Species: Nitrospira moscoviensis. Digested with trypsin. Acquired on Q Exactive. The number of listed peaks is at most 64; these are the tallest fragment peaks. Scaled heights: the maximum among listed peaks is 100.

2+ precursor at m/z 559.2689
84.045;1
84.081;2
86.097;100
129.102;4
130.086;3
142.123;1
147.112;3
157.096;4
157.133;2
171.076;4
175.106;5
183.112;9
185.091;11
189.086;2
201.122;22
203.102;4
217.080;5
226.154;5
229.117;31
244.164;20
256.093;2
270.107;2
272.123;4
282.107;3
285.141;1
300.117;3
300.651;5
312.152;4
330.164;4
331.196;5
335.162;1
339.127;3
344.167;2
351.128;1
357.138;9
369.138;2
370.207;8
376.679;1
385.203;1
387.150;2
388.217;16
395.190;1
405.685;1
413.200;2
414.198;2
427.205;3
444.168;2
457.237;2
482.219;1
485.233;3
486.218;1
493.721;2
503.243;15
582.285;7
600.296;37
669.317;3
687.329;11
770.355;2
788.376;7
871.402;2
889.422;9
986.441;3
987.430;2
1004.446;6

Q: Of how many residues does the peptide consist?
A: Its length is 11 residues.

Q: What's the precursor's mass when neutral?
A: (m/z − 1.00728) × 2 = 1116.523 Da.

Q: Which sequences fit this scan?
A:
1. IDTTSPN(deam)GSPK 0.99

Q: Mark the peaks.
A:
imm. K-NH3	84.081
imm. L/I	86.097
y1-H2O	129.102
y1-NH3	130.086
y1	147.112
int. SP-CO	157.096
int. TS-H2O	171.076
int. TT-CO	175.106
int. SP	185.091
int. TS	189.086
a2	201.122
int. TT	203.102
int. DT	217.080
y2-H2O	226.154
b2	229.117
y2	244.164
int. PN(deam)G	270.107
int. SPN(deam)-H2O	282.107
int. SPN(deam)	300.117
y6++	300.651
b3-H2O	312.152
b3	330.164
y3	331.196
y7-H2O++	335.162
y7++	344.167
int. SPN(deam)G	357.138
y4-H2O	370.207
y4	388.217
b4-H2O	413.200
y5-H2O	485.233
y5-NH3	486.218
y10-H2O++	493.721
y5	503.243
y6-H2O	582.285
y6	600.296
y7-H2O	669.317
y7	687.329
y8	788.376
y9	889.422
y10-H2O	986.441
y10-NH3	987.430
y10	1004.446